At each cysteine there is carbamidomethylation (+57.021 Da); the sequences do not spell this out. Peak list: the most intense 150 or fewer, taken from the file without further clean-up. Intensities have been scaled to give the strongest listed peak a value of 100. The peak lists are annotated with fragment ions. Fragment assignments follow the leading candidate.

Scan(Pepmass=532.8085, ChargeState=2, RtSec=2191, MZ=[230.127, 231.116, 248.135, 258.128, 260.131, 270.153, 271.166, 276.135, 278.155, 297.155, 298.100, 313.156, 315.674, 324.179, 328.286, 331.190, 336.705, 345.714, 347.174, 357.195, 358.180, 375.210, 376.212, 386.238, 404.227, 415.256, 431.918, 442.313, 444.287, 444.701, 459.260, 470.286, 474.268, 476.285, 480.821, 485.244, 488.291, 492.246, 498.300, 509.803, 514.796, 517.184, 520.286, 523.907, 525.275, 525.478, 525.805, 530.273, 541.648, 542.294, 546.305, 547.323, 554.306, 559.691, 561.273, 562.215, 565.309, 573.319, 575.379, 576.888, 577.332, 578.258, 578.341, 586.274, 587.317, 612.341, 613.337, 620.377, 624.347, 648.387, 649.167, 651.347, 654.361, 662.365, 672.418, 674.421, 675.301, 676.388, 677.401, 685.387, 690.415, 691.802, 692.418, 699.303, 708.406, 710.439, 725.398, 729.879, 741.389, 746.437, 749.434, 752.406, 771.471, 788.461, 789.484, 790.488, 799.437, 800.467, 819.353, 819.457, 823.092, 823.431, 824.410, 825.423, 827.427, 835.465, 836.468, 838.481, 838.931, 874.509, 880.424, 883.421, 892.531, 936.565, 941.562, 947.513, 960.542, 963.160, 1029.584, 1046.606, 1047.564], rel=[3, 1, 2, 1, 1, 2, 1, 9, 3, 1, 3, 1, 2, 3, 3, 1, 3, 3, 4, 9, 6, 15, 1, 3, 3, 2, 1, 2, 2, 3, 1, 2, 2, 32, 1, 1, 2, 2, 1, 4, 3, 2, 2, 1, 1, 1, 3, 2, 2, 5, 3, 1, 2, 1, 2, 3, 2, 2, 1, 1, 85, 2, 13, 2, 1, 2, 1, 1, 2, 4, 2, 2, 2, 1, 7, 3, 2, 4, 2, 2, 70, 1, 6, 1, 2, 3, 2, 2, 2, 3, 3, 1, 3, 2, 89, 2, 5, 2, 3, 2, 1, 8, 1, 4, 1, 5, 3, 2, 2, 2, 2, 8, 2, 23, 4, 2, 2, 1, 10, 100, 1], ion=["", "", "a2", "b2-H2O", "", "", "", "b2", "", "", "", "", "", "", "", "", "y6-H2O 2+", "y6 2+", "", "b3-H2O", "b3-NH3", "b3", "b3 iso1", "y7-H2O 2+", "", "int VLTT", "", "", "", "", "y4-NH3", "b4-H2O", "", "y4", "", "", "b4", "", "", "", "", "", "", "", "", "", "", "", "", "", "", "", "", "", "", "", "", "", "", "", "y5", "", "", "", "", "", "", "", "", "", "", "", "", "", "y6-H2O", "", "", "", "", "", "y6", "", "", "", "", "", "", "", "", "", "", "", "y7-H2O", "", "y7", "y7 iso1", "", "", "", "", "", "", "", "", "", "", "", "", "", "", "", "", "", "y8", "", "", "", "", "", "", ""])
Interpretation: QFVLTTSLR
Confidence: almost certain
Other contenders: -
PTMs: none
Formula: C48H81N13O14
Calculated monoisotopic mass: 1063.6026 Da
Error: -0.1 ppm
Explained intensity: 53%
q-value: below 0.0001
Protein match: DUF6268 domain-containing protein (SAMN05444388_10159, A0A1M5FR34)
Measured neutral mass: 1063.602 Da

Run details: The sample derives from Flavobacterium johnsoniae. Enzyme: trypsin. Spectra from timsTOF Pro.